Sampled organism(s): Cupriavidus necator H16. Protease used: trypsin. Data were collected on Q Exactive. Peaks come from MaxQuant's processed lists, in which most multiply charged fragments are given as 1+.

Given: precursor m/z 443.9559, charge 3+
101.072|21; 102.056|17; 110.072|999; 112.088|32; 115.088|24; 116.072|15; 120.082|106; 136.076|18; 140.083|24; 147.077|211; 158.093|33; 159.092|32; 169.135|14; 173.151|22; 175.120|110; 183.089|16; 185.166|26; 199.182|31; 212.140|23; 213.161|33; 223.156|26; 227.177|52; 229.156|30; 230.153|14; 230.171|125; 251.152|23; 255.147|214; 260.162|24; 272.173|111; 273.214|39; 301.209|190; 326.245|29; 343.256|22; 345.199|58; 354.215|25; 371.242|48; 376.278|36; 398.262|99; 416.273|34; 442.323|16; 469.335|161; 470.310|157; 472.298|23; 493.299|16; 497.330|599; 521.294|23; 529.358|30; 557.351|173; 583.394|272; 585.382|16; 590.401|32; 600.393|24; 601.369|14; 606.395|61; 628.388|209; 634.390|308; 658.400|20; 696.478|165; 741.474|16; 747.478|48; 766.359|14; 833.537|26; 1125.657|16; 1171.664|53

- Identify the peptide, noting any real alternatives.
  (+229.16)-APVHLLVVPR
Conf.: very high, 99%
Competing matches: none

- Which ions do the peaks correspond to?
  175.12 [y1], 272.17 [y2], 371.24 [y3], 470.31 [y4], 583.39 [y5], 696.48 [y6], 833.54 [y7], 301.21 [b1], 398.26 [b2], 497.33 [b3], 634.39 [b4], 747.48 [b5], 158.09 [y1-NH3], 255.15 [y2-NH3], 354.22 [y3-NH3], 273.21 [a1], 469.34 [a3], 606.40 [a4], 185.17 [internal LV-CO], 199.18 [internal LL-CO], 213.16 [internal LV], 223.16 [internal HL-CO], 227.18 [internal LL], 251.15 [internal HL], 326.25 [internal LLV], 110.07 [imm H], 112.09 [imm R-NH3], 230.17 [whole tag]

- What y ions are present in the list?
  y1, y2, y3, y4, y5, y6 and y7.